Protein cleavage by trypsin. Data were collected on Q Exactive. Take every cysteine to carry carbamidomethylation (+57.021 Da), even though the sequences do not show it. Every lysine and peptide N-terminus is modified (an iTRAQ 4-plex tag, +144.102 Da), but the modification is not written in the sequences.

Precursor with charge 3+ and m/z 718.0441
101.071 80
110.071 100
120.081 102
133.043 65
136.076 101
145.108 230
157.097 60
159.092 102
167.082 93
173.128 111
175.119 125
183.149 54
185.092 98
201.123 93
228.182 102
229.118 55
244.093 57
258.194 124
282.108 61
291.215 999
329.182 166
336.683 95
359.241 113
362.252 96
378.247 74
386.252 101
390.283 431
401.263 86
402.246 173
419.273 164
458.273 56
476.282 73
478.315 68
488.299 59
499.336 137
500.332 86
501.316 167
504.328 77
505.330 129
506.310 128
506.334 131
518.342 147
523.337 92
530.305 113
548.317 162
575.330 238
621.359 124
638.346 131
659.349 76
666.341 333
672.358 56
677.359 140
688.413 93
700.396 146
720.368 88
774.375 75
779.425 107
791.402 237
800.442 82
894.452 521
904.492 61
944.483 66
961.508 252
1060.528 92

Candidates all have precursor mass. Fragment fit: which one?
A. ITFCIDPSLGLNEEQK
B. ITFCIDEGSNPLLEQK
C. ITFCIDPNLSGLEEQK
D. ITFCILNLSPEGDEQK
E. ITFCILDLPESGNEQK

Pick A, ITFCIDPSLGLNEEQK. Count the b and y ions that match: 13 for A, 9 for B, 10 for C, 9 for D and 8 for E.

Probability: 0.99
Ion assignments: 291.215 y1 +K, 419.273 y2 +Q, 548.317 y3 +E, 677.359 y4 +E, 791.402 y5 +N, 904.492 y6 +L, 961.508 y7 +G, 258.194 b1 +I, 359.241 b2 +T, 506.310 b3 +F, 666.341 b4 +C, 779.425 b5 +I, 894.452 b6 +D, 401.263 y2-H2O, 402.246 y2-NH3, 530.305 y3-H2O, 659.349 y4-H2O, 774.375 y5-NH3, 944.483 y7-NH3, 488.299 b3-H2O, 1060.528 b8-H2O, 478.315 a3, 638.346 a4, 157.097 int PS-CO, 167.082 int PS-H2O, 173.128 int SL-CO, 185.092 int PS, 201.123 int SL, 229.118 int ID, 244.093 int NE, 101.071 immonium Q, 120.081 immonium F, 133.043 immonium C(cam), 145.108 tag ion